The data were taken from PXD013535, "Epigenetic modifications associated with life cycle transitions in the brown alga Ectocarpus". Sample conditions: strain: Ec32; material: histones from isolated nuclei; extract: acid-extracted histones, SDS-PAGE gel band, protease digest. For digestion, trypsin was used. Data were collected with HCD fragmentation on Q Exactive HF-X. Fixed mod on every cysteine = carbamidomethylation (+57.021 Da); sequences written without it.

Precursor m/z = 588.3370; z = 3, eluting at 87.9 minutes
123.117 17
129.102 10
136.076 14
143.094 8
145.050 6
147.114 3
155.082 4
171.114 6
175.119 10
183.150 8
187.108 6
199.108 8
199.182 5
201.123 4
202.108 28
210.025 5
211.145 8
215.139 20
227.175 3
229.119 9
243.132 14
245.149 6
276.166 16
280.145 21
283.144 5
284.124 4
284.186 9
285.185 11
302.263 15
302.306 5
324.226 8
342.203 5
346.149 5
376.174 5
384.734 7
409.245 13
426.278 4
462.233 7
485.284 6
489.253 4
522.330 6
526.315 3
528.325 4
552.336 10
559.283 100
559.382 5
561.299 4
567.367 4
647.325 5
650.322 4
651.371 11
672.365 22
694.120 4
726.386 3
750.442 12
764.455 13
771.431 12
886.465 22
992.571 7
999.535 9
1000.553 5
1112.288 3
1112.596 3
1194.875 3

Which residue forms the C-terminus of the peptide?
Arginine (R).

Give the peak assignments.
y_1 +R at 175.119; y_2 +T at 276.166; y_4 +GE at 462.233; y_5 +P at 559.283; y_5++ at 280.145; y_6 +L at 672.365; y_7 +V at 771.431; y_8 +D at 886.465; y_9 +I at 999.535; b_2 +IE at 243.132; b_6 at 651.371; b_7 +L at 764.455; b_9 +ID at 992.571; a_2 at 215.139; internal-PG at 155.082; internal-PT-CO at 171.114; internal-PI-CO at 183.150; internal-PT at 199.108; internal-IL-CO at 199.182; internal-ID-CO at 201.123; internal-PI at 211.145; internal-IL at 227.175; internal-ID at 229.119; internal-PGE at 284.124; internal-PIL at 324.226; internal-LID at 342.203; internal-PTPI at 409.245; internal-PTPIL at 522.330; internal-PILID at 552.336

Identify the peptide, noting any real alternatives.
IEPTPILIDVLPGETR
Match confidence: high
Other possibilities: none in contention

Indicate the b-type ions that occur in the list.
b2, b6, b7 and b9.

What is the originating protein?
Transmembrane emp24 domain-containing protein 10 (Esi_0120_0045, D7FIG8), residues 19 to 34.